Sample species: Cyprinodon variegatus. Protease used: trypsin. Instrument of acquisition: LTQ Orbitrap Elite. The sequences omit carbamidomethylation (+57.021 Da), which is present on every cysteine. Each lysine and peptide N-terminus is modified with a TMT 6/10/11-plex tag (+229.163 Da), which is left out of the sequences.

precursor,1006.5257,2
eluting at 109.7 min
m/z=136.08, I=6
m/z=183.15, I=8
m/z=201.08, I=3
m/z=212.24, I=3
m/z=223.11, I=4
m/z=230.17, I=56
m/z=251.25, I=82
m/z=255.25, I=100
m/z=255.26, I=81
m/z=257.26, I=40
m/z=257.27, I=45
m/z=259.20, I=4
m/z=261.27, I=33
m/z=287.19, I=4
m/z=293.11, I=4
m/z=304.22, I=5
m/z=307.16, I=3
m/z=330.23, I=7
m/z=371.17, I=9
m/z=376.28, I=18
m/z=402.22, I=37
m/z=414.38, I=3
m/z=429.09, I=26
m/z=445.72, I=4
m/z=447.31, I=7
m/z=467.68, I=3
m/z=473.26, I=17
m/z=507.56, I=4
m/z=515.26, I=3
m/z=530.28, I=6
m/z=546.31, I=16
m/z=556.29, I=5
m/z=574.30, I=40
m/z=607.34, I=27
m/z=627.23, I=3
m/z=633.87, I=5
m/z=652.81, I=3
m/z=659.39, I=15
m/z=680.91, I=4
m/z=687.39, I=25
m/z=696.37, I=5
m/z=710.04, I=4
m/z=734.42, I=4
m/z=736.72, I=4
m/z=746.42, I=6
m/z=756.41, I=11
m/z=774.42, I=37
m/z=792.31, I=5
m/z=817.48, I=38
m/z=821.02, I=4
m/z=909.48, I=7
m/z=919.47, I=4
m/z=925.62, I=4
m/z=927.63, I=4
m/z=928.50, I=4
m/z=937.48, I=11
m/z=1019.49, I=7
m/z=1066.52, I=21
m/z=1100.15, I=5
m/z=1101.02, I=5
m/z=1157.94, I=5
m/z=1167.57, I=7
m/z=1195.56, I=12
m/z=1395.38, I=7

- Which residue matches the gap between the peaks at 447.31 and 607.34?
  The interval measures 160.03 and matches cysteine (C) with carbamidomethylation, residue mass 160.03.

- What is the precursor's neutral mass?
  Computed: 2011.037 Da. Method: (m/z − 1.00728) × 2.

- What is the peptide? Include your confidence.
  - GDATLSYEEPICAK (99%)

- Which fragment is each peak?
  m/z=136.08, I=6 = immonium Y
m/z=183.15, I=8 = ?
m/z=201.08, I=3 = ?
m/z=212.24, I=3 = ?
m/z=223.11, I=4 = ?
m/z=230.17, I=56 = intact tag
m/z=251.25, I=82 = ?
m/z=255.25, I=100 = ?
m/z=255.26, I=81 = ?
m/z=257.26, I=40 = ?
m/z=257.27, I=45 = ?
m/z=259.20, I=4 = a1
m/z=261.27, I=33 = ?
m/z=287.19, I=4 = b1
m/z=293.11, I=4 = ?
m/z=304.22, I=5 = ?
m/z=307.16, I=3 = ?
m/z=330.23, I=7 = ?
m/z=371.17, I=9 = int PIC
m/z=376.28, I=18 = y1
m/z=402.22, I=37 = b2
m/z=414.38, I=3 = ?
m/z=429.09, I=26 = ?
m/z=445.72, I=4 = ?
m/z=447.31, I=7 = y2
m/z=467.68, I=3 = ?
m/z=473.26, I=17 = b3
m/z=507.56, I=4 = ?
m/z=515.26, I=3 = ?
m/z=530.28, I=6 = ?
m/z=546.31, I=16 = a4
m/z=556.29, I=5 = b4-H2O
m/z=574.30, I=40 = b4
m/z=607.34, I=27 = y3
m/z=627.23, I=3 = ?
m/z=633.87, I=5 = ?
m/z=652.81, I=3 = ?
m/z=659.39, I=15 = a5
m/z=680.91, I=4 = ?
m/z=687.39, I=25 = b5
m/z=696.37, I=5 = ?
m/z=710.04, I=4 = ?
m/z=734.42, I=4 = ?
m/z=736.72, I=4 = ?
m/z=746.42, I=6 = a6
m/z=756.41, I=11 = b6-H2O
m/z=774.42, I=37 = b6
m/z=792.31, I=5 = ?
m/z=817.48, I=38 = y5
m/z=821.02, I=4 = ?
m/z=909.48, I=7 = a7
m/z=919.47, I=4 = b7-H2O
m/z=925.62, I=4 = ?
m/z=927.63, I=4 = ?
m/z=928.50, I=4 = ?
m/z=937.48, I=11 = b7
m/z=1019.49, I=7 = ?
m/z=1066.52, I=21 = b8
m/z=1100.15, I=5 = ?
m/z=1101.02, I=5 = ?
m/z=1157.94, I=5 = ?
m/z=1167.57, I=7 = a9
m/z=1195.56, I=12 = b9
m/z=1395.38, I=7 = ?

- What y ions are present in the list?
  y1, y2, y3 and y5.

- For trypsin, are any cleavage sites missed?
  No missed cleavages.

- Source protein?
  EWS RNA-binding protein 1b (A0A3Q2D020), residues 372 to 385.